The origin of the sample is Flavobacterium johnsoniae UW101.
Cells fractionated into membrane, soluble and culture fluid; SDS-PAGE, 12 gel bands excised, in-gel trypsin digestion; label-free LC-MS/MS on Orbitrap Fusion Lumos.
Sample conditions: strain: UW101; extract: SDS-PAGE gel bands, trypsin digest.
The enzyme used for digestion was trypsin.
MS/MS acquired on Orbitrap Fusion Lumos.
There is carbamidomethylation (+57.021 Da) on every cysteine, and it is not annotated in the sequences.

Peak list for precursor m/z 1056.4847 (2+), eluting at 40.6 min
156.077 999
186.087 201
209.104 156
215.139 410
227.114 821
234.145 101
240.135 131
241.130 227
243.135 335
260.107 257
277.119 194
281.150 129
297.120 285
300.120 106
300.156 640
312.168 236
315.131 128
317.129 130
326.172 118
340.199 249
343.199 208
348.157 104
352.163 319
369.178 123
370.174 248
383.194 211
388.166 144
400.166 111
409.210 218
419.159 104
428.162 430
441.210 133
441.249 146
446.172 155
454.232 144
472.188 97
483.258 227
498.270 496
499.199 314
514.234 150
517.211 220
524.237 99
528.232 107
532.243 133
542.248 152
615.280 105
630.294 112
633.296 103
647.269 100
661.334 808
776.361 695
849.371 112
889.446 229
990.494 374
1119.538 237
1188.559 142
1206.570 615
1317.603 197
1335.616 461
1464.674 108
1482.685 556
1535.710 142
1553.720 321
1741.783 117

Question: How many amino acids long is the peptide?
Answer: The peptide has 20 residues.

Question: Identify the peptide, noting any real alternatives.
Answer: IEGAGMAFESETIDYGTIAH (99%)

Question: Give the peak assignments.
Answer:
156.077,y1
227.114,y2
661.334,y6
776.361,y7
300.156,b3
1206.570,y11
1482.685,y13
498.270,y5
1335.616,y12
215.139,a2
990.494,y9
243.135,b2
1553.720,y14
260.107,int. AGM
340.199,y3
1119.538,y10
889.446,y8
343.199,int. GTIA
186.087,int. GAG
1317.603,y12-H2O
277.119,int. FE
209.104,y2-H2O
441.249,y4
1188.559,y11-H2O
1535.710,y14-H2O
317.129,int. GAGM
315.131,int. EGAG
1741.783,y16
630.294,b7
1464.674,y13-H2O
348.157,int. AFE